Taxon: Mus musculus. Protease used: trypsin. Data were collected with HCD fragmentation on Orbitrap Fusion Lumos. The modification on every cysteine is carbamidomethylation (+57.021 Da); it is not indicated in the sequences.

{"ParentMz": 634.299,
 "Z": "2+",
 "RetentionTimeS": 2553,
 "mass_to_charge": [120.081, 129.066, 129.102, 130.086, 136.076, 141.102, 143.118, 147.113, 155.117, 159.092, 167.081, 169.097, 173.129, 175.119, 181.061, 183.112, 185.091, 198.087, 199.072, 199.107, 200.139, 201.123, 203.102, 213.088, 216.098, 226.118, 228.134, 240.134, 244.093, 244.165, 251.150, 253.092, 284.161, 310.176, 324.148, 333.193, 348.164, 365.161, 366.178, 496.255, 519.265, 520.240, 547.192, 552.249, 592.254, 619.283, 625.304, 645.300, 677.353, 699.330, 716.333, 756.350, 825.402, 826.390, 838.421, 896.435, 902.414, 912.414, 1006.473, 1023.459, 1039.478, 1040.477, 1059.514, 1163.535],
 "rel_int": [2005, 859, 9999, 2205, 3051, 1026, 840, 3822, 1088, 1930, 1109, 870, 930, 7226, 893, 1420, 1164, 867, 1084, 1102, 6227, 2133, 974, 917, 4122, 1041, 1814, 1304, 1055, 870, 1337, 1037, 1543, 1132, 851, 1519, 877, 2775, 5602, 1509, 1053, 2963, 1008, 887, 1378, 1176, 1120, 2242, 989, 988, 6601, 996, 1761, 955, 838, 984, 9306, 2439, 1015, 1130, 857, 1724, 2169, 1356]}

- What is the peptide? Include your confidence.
  DLHWAMMAHR
Match confidence: 95%

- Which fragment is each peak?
  902.41 → y7
175.12 → y1
716.33 → y6
366.18 → b3
520.24 → y8^2+
645.30 → y5
201.12 → a2
159.09 → W immonium
348.16 → b3-H2O
1039.48 → y8

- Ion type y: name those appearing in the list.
  y1, y5, y6, y7 and y8.

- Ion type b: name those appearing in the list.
  b3.